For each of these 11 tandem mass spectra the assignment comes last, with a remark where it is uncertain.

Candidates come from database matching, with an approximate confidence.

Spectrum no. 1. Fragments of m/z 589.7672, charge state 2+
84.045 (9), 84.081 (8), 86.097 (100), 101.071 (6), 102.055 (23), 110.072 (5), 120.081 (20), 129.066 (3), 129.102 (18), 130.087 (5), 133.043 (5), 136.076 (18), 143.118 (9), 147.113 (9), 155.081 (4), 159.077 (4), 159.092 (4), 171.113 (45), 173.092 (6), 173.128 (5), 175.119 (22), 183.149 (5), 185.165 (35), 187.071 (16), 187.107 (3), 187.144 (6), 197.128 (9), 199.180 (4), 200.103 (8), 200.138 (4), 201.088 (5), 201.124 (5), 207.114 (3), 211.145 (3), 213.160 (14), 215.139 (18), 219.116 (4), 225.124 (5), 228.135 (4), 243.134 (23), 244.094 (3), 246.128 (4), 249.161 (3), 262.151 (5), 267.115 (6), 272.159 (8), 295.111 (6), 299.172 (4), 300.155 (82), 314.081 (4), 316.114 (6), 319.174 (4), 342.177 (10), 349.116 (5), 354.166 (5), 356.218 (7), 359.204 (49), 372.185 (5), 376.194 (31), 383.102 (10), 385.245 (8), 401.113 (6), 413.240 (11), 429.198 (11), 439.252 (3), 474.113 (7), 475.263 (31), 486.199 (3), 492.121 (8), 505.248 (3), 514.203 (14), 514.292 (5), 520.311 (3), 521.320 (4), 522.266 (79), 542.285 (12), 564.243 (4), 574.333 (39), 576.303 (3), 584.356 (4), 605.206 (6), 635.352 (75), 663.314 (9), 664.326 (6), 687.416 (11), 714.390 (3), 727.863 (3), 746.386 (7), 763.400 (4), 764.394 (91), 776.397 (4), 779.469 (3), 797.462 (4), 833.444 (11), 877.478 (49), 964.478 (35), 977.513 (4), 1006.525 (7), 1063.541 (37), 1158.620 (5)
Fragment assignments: y1 = 175.119 | y2 = 262.151 | y3 = 319.174 | y4 = 376.194 | y5 = 475.263 | y6 = 574.333 | y7 = 687.416 | b4 = 492.121 | b5 = 605.206 | b3-H2O = 314.081 | b4-H2O = 474.113 | imm. L/I = 86.097 | imm. C(cam) = 133.043
Plausible peptides:
* C[+39.9949]TSC[+57.0215]IVVGGSR | leaning
Neutral mass: 1177.520 Da

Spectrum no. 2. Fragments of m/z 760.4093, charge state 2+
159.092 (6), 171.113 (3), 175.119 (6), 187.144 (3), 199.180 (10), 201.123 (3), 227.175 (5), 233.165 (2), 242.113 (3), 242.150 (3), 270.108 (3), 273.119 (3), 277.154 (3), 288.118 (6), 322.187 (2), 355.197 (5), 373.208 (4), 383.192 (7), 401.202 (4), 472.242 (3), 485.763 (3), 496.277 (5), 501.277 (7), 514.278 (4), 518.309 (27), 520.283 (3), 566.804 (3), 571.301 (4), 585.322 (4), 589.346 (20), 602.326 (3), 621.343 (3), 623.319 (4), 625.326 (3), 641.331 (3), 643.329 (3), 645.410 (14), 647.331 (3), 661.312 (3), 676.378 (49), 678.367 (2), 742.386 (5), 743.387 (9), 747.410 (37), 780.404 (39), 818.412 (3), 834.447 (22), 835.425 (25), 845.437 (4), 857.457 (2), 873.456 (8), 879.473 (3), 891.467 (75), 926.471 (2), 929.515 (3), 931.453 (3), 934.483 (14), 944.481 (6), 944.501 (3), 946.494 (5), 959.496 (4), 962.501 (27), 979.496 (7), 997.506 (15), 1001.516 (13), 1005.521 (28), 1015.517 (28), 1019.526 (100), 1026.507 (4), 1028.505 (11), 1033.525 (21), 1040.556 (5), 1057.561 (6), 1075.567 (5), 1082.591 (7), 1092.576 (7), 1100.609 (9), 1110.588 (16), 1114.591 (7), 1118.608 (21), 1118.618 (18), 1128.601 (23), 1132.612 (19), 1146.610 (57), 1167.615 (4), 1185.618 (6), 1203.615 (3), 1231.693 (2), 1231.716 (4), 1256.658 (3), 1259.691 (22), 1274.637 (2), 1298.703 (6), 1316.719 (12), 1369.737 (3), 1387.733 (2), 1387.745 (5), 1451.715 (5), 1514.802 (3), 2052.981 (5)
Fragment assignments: y6 = 647.331 | y8 = 835.425 | y9 = 934.483 | y10 = 1005.521 | y11 = 1118.608 | y12 = 1231.693 | b3 = 288.118 | b4 = 401.202 | b5 = 514.278 | b6 = 585.322 | y11-H2O = 1100.609 | b3-H2O = 270.108 | b4-H2O = 383.192 | b5-H2O = 496.277 | a4 = 373.208
Plausible peptides:
* EGTLLAVSTTDNGIK isolated at M+1 | leaning
Neutral mass: 1518.804 Da (M+1 peak)

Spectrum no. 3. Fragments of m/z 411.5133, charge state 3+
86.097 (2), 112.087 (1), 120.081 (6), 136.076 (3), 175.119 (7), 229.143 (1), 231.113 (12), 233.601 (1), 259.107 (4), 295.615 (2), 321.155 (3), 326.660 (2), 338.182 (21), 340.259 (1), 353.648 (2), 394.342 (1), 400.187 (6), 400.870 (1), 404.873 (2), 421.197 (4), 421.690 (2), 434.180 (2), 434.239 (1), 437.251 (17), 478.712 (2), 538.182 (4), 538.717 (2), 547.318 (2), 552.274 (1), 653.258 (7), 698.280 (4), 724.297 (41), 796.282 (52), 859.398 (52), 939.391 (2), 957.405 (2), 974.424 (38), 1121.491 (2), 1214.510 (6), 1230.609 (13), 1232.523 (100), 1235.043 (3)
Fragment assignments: -
Plausible peptides: no peptide assigned
Neutral mass: 1231.518 Da

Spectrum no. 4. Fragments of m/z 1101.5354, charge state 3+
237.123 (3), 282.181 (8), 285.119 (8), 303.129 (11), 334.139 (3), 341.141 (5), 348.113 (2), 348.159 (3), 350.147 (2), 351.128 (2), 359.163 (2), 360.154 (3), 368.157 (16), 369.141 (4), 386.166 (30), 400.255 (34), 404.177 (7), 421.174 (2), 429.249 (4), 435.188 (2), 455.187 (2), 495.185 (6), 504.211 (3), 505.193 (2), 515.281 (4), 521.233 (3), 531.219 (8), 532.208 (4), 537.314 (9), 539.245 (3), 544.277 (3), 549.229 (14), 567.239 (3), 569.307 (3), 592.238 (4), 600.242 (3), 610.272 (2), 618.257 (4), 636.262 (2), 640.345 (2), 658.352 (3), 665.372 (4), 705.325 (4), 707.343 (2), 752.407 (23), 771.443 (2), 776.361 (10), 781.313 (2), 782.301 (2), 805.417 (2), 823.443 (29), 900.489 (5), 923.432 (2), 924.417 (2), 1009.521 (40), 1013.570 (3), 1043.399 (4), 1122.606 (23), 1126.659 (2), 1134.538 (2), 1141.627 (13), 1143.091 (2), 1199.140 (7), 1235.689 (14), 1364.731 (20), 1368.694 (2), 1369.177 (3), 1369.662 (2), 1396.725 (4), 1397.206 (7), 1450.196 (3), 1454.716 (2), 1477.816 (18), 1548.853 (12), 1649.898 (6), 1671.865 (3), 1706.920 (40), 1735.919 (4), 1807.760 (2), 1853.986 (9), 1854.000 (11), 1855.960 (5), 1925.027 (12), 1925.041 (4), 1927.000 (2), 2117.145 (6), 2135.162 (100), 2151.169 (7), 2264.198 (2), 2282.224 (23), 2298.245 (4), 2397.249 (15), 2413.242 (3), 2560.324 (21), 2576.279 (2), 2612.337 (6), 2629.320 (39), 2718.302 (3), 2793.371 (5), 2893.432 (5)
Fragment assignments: -
Plausible peptides: unidentified
Neutral mass: 3301.584 Da

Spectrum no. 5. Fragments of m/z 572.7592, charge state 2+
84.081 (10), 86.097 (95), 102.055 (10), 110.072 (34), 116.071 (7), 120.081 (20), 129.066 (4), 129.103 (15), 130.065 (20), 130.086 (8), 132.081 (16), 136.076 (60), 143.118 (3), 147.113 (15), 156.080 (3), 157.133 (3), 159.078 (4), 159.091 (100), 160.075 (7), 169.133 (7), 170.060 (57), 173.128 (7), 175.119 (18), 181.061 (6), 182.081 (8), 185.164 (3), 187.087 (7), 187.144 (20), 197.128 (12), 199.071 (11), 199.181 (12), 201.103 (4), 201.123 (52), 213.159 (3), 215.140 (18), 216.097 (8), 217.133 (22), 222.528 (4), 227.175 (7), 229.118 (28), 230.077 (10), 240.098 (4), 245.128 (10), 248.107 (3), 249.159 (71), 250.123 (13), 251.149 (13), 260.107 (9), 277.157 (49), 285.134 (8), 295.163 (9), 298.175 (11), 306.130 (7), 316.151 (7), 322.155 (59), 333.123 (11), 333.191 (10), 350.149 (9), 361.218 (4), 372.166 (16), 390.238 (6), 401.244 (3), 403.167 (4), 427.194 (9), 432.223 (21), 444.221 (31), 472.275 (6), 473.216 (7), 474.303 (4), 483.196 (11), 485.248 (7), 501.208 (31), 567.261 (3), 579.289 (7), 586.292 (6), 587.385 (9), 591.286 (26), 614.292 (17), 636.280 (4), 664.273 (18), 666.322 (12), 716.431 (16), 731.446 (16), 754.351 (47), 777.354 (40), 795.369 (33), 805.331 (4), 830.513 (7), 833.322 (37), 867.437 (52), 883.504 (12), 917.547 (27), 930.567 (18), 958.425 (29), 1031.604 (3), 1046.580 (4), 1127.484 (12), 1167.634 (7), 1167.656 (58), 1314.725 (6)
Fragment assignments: y1 = 182.081 | y2 = 295.163 | y3 = 432.223 | y4 = 579.289 | y5 = 666.322 | y6 = 795.369 | y7 = 958.425 | b2 = 350.149 | y6-H2O = 777.354 | b7-H2O^2 = 473.216 | a2 = 322.155 | int SFH = 372.166 | int SFHI = 485.248 | int ESFH = 501.208 | imm. L/I = 86.097 | imm. E = 102.055 | imm. H = 110.072 | imm. F = 120.081 | imm. Y = 136.076 | imm. W = 159.091
Plausible peptides:
* WYESFHIY | confident
Error: +1.1 ppm | Bond coverage: 7 of 7 | Neutral mass: 1143.504 Da

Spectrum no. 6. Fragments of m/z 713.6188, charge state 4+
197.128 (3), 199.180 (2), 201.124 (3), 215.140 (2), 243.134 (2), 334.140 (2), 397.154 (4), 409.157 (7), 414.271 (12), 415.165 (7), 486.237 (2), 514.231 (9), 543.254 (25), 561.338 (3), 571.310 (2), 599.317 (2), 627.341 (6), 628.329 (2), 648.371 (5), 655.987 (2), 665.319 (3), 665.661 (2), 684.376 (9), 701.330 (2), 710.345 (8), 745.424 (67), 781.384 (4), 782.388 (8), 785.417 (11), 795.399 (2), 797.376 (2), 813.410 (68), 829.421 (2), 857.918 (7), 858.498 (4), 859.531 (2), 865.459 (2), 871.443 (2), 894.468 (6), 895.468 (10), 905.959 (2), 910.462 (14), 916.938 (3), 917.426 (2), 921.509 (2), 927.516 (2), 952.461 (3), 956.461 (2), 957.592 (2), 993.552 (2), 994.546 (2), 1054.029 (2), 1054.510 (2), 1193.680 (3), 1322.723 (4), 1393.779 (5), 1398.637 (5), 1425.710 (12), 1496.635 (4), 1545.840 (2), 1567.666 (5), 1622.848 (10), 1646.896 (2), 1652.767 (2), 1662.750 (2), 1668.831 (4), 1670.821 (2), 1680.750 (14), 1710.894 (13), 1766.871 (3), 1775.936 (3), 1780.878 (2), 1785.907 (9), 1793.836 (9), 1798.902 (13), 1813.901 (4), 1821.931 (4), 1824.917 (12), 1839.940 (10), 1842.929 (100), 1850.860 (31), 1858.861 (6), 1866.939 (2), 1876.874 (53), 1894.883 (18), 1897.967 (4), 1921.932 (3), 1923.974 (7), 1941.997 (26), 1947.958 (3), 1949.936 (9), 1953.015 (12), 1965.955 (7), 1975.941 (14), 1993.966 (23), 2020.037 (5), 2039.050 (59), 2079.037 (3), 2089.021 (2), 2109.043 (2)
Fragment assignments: y4 = 414.271 | y5 = 561.338 | y6 = 648.371 | y7 = 745.424 | y15 = 1622.848 | y16 = 1785.907 | y17 = 1842.929 | y18 = 1941.997 | y19 = 2039.050 | b5 = 627.341 | b7 = 813.410 | b8 = 910.462 | b13 = 1496.635 | b14 = 1567.666 | b15 = 1680.750 | b16 = 1793.836 | b17 = 1894.883 | b18 = 1993.966 | b19^2 = 1054.029 | y17-H2O = 1824.917 | y18-H2O = 1923.974 | b7-H2O = 795.399 | b15-H2O = 1662.750 | b17-H2O = 1876.874 | b18-H2O = 1975.941 | b19-H2O = 2089.021 | a2 = 199.180 | a7 = 785.417 | a15 = 1652.767 | a18 = 1965.955 | int PV = 197.128 | int TV = 201.124 | int IT = 215.140 | int PSFPG = 486.237 | int PSFPGI = 599.317
Plausible peptides:
* ILREDGEPVGYNDALITVLPSFPGIK plus a calcium ion in place of two protons (+37.947 Da), site not determined | fairly confident
Neutral mass: 2850.446 Da

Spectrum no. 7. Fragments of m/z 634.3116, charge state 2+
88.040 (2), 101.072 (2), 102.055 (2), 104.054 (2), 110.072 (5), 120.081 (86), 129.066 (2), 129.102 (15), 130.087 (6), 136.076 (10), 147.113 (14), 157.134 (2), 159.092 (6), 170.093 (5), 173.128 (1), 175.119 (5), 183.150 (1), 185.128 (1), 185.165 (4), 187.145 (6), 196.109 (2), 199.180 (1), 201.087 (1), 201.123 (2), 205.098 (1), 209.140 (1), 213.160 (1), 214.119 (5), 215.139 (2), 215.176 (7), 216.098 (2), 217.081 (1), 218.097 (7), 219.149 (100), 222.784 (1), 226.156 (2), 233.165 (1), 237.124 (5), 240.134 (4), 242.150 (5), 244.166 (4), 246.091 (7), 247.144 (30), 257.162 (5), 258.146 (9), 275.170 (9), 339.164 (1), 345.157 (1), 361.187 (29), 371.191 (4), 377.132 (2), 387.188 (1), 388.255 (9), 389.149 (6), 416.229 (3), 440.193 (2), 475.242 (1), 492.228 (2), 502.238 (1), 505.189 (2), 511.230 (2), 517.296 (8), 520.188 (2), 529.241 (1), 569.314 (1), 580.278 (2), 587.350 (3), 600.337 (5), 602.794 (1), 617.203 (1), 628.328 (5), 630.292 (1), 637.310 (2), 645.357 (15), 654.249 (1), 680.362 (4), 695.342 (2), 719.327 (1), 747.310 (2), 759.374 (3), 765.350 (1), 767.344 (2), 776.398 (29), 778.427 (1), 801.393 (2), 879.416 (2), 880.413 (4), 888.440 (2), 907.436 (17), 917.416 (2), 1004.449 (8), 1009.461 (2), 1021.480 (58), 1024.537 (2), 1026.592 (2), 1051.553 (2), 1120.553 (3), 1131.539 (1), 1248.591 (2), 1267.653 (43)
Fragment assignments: y1 = 147.113 | y2 = 275.170 | y3 = 388.255 | y4 = 517.296 | y5 = 645.357 | y6 = 776.398 | y7 = 907.436 | y8 = 1021.480 | y9 = 1120.553 | b2 = 247.144 | b3 = 361.187 | b4 = 492.228 | y1-H2O = 129.102 | y1-NH3 = 130.087 | y2-H2O = 257.162 | y2-NH3 = 258.146 | y5-NH3 = 628.328 | y6-NH3 = 759.374 | y8-NH3 = 1004.449 | y8-H2O^2 = 502.238 | a2 = 219.149 | int VN = 214.119 | int NM-CO = 218.097 | int IQ = 242.150 | int NM = 246.091 | int VNM = 345.157 | int QEI = 371.191 | int NMM = 377.132 | int MQE = 389.149 | int NMMQ = 505.189 | int MMQE = 520.188 | imm. Q = 101.072 | imm. E = 102.055 | imm. M = 104.054 | imm. F = 120.081
Plausible peptides:
* FVNMMQEIQK | confident
Error: -1.1 ppm | Bond coverage: 9 of 9 | Neutral mass: 1266.609 Da

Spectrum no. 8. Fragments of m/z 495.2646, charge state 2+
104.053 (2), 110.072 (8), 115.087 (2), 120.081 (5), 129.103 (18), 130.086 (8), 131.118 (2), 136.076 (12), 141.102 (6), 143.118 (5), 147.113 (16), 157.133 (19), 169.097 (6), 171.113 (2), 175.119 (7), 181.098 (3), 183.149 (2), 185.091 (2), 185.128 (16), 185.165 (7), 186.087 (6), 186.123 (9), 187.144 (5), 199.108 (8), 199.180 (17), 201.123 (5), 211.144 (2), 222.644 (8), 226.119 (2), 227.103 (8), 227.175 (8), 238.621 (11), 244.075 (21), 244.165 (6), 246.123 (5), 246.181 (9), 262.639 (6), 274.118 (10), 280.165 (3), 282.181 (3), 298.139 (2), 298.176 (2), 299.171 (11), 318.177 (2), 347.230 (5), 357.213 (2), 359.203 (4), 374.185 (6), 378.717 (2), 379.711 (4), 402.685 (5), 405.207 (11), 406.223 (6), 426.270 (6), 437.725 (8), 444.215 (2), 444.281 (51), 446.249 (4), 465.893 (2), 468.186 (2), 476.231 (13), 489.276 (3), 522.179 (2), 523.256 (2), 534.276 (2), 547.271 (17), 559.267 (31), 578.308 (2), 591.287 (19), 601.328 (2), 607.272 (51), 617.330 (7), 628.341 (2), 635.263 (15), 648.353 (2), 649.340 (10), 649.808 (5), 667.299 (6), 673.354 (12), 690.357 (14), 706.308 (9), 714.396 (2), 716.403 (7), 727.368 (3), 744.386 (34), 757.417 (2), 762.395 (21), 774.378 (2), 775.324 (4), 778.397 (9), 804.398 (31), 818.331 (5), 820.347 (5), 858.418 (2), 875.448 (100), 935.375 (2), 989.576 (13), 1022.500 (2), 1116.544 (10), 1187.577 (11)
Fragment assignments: y1 = 147.113 | y3 = 318.177 | y4 = 405.207 | y5 = 591.287 | y6 = 690.357 | y7 = 804.398 | b2 = 185.128 | b3 = 299.171 | y1-H2O = 129.103 | y1-NH3 = 130.086 | y8-NH3 = 858.418 | a2 = 157.133
Plausible peptides:
* IANVWSGNK isolated at M+1 | confident
Bond coverage: 6 of 8 | Neutral mass: 988.515 Da (M+1 peak)

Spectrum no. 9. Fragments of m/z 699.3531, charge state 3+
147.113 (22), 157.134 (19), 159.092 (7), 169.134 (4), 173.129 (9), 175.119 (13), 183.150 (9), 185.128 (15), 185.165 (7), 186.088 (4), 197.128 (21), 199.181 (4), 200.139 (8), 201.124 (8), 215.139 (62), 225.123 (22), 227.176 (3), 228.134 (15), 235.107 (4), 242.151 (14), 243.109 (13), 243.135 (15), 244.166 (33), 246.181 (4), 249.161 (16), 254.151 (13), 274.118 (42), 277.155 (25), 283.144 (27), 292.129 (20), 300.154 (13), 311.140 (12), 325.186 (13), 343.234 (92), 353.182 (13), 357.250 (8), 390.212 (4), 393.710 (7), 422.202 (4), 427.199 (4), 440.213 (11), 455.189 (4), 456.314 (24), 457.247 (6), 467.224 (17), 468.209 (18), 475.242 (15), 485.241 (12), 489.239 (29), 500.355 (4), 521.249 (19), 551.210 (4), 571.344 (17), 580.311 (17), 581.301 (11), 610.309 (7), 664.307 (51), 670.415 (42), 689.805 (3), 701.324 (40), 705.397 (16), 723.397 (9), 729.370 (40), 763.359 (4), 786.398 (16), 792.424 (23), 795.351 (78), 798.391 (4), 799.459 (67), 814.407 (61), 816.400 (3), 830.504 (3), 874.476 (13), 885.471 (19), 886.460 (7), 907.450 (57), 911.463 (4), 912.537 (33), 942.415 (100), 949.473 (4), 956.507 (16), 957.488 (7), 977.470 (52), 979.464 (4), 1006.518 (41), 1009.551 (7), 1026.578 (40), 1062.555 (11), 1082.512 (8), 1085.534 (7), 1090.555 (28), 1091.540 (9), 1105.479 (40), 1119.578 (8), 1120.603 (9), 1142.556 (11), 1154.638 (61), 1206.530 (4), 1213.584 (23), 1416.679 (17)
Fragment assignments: y1 = 147.113 | y2 = 244.166 | y3 = 357.250 | y7 = 705.397 | y8 = 792.424 | y9 = 907.450 | y10 = 1006.518 | b5 = 701.324 | b6 = 814.407 | b7 = 977.470 | b7^2 = 489.239 | b8 = 1090.555 | a7 = 949.473 | a8 = 1062.555 | int GGA = 186.088 | int GAY = 292.129
Plausible peptides:
* C[+57.0215]R[+14.0157]LPC[+57.0215]IYLVDSGGAYLPK | fairly confident
Error: -10.5 ppm | Bond coverage: 10 of 17 | Neutral mass: 2095.037 Da

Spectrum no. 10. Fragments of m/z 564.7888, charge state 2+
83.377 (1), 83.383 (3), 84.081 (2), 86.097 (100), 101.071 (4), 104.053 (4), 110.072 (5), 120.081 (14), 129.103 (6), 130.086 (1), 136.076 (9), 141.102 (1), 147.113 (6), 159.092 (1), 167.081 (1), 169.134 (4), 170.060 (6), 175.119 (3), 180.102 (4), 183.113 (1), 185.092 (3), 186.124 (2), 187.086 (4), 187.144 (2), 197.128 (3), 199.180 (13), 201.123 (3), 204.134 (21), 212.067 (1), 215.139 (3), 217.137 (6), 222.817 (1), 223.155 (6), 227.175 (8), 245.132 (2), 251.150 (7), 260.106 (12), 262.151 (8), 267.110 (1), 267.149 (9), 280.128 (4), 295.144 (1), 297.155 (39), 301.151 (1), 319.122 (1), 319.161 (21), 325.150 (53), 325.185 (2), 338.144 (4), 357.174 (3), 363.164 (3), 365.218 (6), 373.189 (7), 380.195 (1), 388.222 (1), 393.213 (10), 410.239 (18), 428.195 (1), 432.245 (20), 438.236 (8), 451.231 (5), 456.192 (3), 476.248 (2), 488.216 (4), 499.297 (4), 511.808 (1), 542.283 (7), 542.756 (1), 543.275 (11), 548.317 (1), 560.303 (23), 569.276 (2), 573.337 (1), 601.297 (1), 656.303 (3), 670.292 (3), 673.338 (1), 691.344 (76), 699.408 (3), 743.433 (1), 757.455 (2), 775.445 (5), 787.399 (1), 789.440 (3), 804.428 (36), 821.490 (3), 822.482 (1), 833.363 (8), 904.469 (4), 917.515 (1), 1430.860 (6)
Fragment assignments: y1 = 147.113 | y2 = 204.134 | y3 = 319.161 | y4 = 432.245 | y5 = 560.303 | y6 = 691.344 | y7 = 804.428 | y8 = 917.515 | b3 = 212.067 | b4 = 325.150 | b5 = 438.236 | b6 = 569.276 | y1-H2O = 129.103 | y1-NH3 = 130.086 | y2-H2O = 186.124 | y3-H2O = 301.151 | y5-NH3 = 543.275 | y6-H2O = 673.338 | y7-NH3 = 787.399 | a4 = 297.155 | a5 = 410.239 | int LL-CO = 199.180 | int LM-CO = 217.137 | int LL = 227.175 | int LM = 245.132 | int MQ = 260.106 | int QLD = 357.174 | int LMQ = 373.189 | int MQLD = 488.216 | imm. K-NH3 = 84.081 | imm. L/I = 86.097 | imm. Q = 101.071 | imm. M = 104.053
Plausible peptides:
* D[-18.0106]GGLLMQLDGK | fairly confident
Error: -1.3 ppm | Bond coverage: 8 of 10 | Neutral mass: 1127.563 Da

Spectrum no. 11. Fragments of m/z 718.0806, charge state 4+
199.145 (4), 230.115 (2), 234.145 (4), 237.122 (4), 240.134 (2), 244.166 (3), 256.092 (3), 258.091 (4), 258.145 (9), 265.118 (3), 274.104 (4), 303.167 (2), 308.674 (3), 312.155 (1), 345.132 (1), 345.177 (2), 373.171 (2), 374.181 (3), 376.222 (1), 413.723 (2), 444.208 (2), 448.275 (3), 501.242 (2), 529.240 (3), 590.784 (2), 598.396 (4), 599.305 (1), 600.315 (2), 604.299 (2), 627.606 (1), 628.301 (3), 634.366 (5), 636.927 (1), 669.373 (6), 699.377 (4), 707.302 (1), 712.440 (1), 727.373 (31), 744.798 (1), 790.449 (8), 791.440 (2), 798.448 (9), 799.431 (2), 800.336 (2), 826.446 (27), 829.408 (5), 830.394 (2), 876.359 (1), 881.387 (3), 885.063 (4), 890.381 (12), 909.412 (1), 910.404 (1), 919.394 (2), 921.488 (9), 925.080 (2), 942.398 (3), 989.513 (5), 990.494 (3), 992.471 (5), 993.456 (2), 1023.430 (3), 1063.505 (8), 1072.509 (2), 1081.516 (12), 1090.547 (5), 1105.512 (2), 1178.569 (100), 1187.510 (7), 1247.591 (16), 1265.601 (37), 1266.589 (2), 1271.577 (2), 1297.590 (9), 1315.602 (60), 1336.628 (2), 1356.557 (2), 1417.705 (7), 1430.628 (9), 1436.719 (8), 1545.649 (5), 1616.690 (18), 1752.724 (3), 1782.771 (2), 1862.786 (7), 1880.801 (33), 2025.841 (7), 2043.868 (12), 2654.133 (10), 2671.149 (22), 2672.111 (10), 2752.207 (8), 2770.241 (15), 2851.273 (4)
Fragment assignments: y5 = 598.396 | y12 = 1430.628 | y13 = 1545.649 | y14 = 1616.690 | y15^2 = 890.381 | y16 = 1880.801 | y17 = 2043.868 | y22 = 2671.149 | y23 = 2770.241 | b2 = 199.145 | b5 = 599.305 | b6 = 727.373 | b7 = 826.446 | b7^2 = 413.723 | b8 = 989.513 | b9 = 1090.547 | y2-NH3 = 258.145 | y12-NH3^2 = 707.302 | y14-NH3^2 = 800.336 | y15-H2O^2 = 881.387 | y16-H2O = 1862.786 | y17-H2O = 2025.841 | y22-NH3 = 2654.133 | y23-H2O = 2752.207 | a6 = 699.377 | a7 = 798.448 | int DREQ = 529.240
Plausible peptides:
* VVDREQVYTYADDPC[+57.0215]SATYPLIQK and a calcium ion in place of two protons (+37.947 Da), position not fixed by the fragments | tentative
Neutral mass: 2868.293 Da

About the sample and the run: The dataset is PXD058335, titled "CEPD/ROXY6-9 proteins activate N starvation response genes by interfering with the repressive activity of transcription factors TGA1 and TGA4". The sample originates from Arabidopsis thaliana. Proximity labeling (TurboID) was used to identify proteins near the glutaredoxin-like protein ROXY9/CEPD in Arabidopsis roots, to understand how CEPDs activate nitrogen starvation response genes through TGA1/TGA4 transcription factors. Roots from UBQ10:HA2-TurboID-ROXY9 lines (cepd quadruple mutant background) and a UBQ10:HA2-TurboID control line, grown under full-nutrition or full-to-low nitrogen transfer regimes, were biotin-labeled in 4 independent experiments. The proteins had been digested by trypsin. Instrument for these spectra: Q Exactive HF. Where isotope peaks gave a fragment's charge, it was converted to its singly charged m/z.